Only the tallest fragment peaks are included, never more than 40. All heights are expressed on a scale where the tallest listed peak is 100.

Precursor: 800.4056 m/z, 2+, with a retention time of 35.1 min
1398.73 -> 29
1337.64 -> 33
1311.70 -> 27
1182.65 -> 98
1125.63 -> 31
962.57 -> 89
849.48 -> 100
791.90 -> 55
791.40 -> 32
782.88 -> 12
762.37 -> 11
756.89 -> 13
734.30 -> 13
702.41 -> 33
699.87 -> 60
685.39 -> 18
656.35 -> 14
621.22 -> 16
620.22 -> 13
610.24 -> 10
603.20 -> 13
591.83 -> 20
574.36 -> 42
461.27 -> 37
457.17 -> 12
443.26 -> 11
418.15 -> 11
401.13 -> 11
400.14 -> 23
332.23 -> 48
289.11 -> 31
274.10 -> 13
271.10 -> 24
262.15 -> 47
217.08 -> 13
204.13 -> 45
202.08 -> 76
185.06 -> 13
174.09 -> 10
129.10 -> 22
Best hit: SNSEGYLFQLEKGK
Match probability: 99%
PTMs: none
Formula: C71H110N18O24
Calculated monoisotopic mass: 1598.7940 Da
Precursor mass error: +1.6 ppm
Bonds covered: 12 of 13
Measured neutral mass: 1598.797 Da
Fragment assignments:
1398.73 -> 29 = y12
1337.64 -> 33 = ?
1311.70 -> 27 = y11
1182.65 -> 98 = y10
1125.63 -> 31 = y9
962.57 -> 89 = y8
849.48 -> 100 = y7
791.90 -> 55 = prec-NH3++
791.40 -> 32 = prec-H2O++
782.88 -> 12 = ?
762.37 -> 11 = ?
756.89 -> 13 = y13++
734.30 -> 13 = b7-NH3
702.41 -> 33 = y6
699.87 -> 60 = y12++
685.39 -> 18 = y6-NH3
656.35 -> 14 = y11++
621.22 -> 16 = b6-NH3
620.22 -> 13 = ?
610.24 -> 10 = ?
603.20 -> 13 = ?
591.83 -> 20 = y10++
574.36 -> 42 = y5
461.27 -> 37 = y4
457.17 -> 12 = b5-H2O
443.26 -> 11 = y4-H2O
418.15 -> 11 = b4
401.13 -> 11 = b4-NH3
400.14 -> 23 = b4-H2O
332.23 -> 48 = y3
289.11 -> 31 = b3
274.10 -> 13 = internal-SEG
271.10 -> 24 = b3-H2O
262.15 -> 47 = ?
217.08 -> 13 = internal-SE
204.13 -> 45 = y2
202.08 -> 76 = b2
185.06 -> 13 = b2-NH3
174.09 -> 10 = a2
129.10 -> 22 = y1-H2O

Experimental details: Sample conditions: run type: standard; material: synthetic tryptic peptide pool. The peptide ions were fragmented by HCD; the mass spectrometer was Orbitrap Fusion ETD. The sample consists of synthetic peptides.